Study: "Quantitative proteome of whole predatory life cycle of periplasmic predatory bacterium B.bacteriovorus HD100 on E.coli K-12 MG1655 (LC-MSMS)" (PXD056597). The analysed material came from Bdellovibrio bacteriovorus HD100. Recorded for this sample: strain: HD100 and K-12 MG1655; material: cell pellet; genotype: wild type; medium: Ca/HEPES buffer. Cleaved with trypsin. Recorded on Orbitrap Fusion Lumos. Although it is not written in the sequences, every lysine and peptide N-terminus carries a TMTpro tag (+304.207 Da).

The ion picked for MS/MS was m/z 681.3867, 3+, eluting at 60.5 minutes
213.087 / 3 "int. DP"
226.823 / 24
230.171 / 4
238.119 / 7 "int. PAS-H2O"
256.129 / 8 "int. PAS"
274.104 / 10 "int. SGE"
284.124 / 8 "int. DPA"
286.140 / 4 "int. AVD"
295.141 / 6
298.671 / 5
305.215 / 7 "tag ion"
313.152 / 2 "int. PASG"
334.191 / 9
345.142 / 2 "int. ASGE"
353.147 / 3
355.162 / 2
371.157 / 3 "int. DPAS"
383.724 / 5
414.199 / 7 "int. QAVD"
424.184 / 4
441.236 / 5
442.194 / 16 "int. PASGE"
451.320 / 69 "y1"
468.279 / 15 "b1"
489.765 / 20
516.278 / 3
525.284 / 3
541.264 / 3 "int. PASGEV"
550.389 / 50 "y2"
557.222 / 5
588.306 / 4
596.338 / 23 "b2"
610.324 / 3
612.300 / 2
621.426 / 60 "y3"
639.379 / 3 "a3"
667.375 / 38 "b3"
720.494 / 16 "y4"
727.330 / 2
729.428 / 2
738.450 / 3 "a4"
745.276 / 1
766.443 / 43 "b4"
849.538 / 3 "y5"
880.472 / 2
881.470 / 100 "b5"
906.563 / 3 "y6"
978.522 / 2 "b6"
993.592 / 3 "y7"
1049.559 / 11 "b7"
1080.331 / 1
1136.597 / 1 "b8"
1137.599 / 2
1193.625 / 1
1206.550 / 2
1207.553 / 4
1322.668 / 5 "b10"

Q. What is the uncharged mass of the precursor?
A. 2041.138 Da, i.e. (m/z − 1.00728) × 3.

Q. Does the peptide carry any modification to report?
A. No modification to report.

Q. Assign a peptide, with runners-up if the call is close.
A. YQAVDPASGEVAVK
Confidence: very strong

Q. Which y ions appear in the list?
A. y1, y2, y3, y4, y5, y6 and y7.